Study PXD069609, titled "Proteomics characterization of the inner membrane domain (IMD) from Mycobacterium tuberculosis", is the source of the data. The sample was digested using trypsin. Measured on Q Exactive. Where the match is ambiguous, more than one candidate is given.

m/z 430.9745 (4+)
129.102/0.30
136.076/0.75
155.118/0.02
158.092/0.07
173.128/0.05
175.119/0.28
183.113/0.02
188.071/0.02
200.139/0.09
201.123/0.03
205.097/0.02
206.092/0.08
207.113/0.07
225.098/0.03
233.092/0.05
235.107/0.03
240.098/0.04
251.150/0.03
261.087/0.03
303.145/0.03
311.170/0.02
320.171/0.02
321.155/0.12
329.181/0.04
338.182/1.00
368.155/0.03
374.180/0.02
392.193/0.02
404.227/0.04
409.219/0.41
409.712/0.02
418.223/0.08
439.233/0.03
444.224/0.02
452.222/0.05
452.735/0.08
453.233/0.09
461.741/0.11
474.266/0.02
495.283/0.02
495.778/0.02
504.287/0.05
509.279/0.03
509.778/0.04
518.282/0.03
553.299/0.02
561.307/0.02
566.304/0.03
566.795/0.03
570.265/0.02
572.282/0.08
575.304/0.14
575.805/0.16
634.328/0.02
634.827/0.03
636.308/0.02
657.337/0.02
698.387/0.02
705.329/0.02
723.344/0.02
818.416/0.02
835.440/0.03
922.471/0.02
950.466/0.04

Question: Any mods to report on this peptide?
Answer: No.

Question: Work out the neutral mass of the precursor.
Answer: 1719.869 Da, the result of (m/z minus 1.00728) times 4.

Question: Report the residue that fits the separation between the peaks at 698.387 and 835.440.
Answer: The gap amounts to 137.053; the matching residue is histidine (H) at residue mass 137.059.

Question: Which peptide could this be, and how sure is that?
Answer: {"AKEQQLHSLNYAYR": "confident, 99%"}

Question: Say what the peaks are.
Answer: Y immonium = 136.076; y_1-NH3 = 158.092; internal-SL-CO = 173.128; y_1 = 175.119; b_2-NH3 = 183.113; b_2 = 200.139; internal-SL = 201.123; internal-YA-CO = 207.113; internal-HS = 225.098; internal-YA = 235.107; internal-LH = 251.150; b_3-H2O = 311.170; y_2-H2O = 320.171; y_2-NH3 = 321.155; b_3 = 329.181; y_2 = 338.182; y_3-NH3 = 392.193; y_3 = 409.219; b_7-NH3 2+ = 409.712; b_7 2+ = 418.223; b_4-H2O = 439.233; internal-HSLN = 452.222; b_8-H2O 2+ = 452.735; b_8-H2O 2+ iso1 = 453.233; b_8 2+ = 461.741; b_9-H2O 2+ = 509.279; b_9 2+ = 518.282; b_10-H2O 2+ = 566.304; b_10-NH3 2+ = 566.795; y_4 = 572.282; b_10 2+ = 575.304; b_10 2+ iso1 = 575.805; b_6 = 698.387; b_7-NH3 = 818.416; b_7 = 835.440; b_8 = 922.471

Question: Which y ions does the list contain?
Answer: y1, y2, y3 and y4.